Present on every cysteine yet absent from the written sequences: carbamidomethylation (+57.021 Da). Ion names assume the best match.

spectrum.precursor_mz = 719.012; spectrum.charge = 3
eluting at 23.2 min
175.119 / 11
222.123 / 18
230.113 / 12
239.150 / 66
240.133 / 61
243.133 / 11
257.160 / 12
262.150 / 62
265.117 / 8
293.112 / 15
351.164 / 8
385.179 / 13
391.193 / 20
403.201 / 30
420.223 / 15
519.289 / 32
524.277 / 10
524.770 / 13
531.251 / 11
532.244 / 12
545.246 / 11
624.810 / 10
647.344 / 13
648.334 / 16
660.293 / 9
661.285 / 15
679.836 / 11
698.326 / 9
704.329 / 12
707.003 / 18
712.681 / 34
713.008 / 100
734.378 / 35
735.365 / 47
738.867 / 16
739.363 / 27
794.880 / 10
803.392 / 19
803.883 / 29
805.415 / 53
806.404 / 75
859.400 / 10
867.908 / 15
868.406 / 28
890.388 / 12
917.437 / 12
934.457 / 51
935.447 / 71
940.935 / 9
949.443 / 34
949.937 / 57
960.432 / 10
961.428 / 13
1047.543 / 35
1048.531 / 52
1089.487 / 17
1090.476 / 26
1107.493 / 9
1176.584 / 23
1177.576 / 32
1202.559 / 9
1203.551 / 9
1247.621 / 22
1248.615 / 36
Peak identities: 175.119 [y1] | 262.150 [y2] | 391.193 [y3] | 519.289 [y4] | 648.334 [y5] | 735.365 [y6] | 806.404 [y7] | 935.447 [y8] | 1048.531 [y9] | 524.770 [y9 2+] | 1177.576 [y10] | 1248.615 [y11] | 624.810 [y11 2+] | 739.363 [y13 2+] | 803.883 [y14 2+] | 868.406 [y15 2+] | 949.937 [y16 2+] | 257.160 [b2] | 420.223 [b3] | 1107.493 [b9] | 917.437 [y8-H2O] | 679.836 [y12-H2O 2+] | 794.880 [y14-H2O 2+] | 859.400 [y15-H2O 2+] | 940.935 [y16-H2O 2+] | 239.150 [b2-H2O] | 240.133 [b2-NH3] | 403.201 [b3-NH3] | 532.244 [b4-NH3] | 660.293 [b5-H2O] | 661.285 [b5-NH3] | 890.388 [b7-NH3] | 961.428 [b8-NH3] | 1089.487 [b9-H2O] | 1090.476 [b9-NH3] | 545.246 [b9-H2O 2+] | 1203.551 [b10-NH3] | 713.008 [parent-H2O 3+] | 230.113 [int TQ] | 243.133 [int EL] | 265.117 [int YE-CO] | 293.112 [int YE]
What it could be:
1. QKYEETQAELEASQ[Deamidated]KESR: confident
Modified residues: deamidation on Q14; Chemical formula: C89H143N25O37; Calculated monoisotopic mass: 2154.0077 Da; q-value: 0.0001; Protein match: Myosin-4 (Myh4, Q5SX39); Location: 1462-1479; Residues whose order the peaks leave open: Q1-K2, T6-Q7

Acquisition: The biological material was derived from Mus musculus. Digestion of the proteins employed trypsin. The fragmentation method was HCD, and the measurements were made on Q Exactive HF.